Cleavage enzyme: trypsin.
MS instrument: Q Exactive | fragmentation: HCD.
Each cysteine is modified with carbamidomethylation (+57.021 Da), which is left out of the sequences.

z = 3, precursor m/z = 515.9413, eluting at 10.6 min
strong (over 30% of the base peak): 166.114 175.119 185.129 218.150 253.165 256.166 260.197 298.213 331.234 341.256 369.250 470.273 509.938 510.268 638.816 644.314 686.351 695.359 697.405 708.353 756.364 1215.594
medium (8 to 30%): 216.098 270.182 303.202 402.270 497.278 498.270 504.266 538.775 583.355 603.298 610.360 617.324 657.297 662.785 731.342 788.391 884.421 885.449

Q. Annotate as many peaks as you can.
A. y1 175.119 | y2²⁺ 166.114 | y9²⁺ 538.775 | y10²⁺ 603.298 | y11²⁺ 638.816 | b4 470.273 | b5 583.355 | b6 697.405 | b11 1215.594 | b12²⁺ 686.351 | y5-NH3 644.314 | y6-NH3 731.342 | y12-NH3²⁺ 708.353 | b2-NH3 253.165 | parent-H2O³⁺ 509.938 | parent-NH3³⁺ 510.268 | int NT 216.098

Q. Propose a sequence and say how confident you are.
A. LRAELNTSNSERR (confidence 0.99)

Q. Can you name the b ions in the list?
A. b4, b5, b6, b11 and b12.

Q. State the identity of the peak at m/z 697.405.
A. m/z 697.405 is identified as b6, representing the first 6 residues (LRAELN), charge 1+.

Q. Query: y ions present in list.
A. y1, y2, y9, y10 and y11.